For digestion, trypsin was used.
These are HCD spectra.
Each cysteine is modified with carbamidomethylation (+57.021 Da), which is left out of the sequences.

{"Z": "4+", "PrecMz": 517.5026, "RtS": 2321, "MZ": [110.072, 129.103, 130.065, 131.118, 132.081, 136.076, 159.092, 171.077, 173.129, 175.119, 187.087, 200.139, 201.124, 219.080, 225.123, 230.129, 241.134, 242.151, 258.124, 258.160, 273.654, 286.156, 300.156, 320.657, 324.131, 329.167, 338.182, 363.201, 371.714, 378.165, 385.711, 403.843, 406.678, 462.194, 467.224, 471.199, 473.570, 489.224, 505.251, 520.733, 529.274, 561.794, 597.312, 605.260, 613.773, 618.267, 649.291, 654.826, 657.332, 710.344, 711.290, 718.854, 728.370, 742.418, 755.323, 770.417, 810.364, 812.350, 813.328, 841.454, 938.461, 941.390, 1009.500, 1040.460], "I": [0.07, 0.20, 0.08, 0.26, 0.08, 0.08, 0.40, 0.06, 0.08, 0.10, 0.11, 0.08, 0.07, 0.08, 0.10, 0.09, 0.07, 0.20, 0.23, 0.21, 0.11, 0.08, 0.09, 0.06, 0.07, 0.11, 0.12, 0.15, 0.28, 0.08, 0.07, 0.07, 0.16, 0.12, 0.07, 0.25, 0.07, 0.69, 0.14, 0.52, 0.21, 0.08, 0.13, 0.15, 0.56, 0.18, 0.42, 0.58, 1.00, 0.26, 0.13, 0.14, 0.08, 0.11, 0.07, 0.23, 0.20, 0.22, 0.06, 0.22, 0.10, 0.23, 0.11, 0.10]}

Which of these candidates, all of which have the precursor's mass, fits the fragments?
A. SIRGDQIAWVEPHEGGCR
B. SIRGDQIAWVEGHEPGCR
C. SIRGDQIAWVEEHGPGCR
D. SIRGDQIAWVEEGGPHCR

B (SIRGDQIAWVEGHEPGCR). Looking at matched b and y ions, we get 16 for A, 20 for B, 17 for C and 16 for D.

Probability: 0.99
Peaks accounted for:
110.072,Imm-H
159.092,Imm-W
173.129,a2
175.119,y1
201.124,b2
230.129,internal AW-CO
242.151,internal QI
258.124,internal AW
258.160,internal WV-CO
286.156,internal WV
320.657,b6-NH3++
324.131,internal EGH
329.167,b6++
378.165,y6++
385.711,b7++
406.678,y7++
462.194,y8-H2O++
471.199,y8++
489.224,y4
520.733,y9++
529.274,b5
605.260,y10-NH3++
613.773,y10++
618.267,y5
649.291,y11++
657.332,b6
742.418,a7
755.323,y6
770.417,b7
812.350,y7
841.454,b8
941.390,y8
1040.460,y9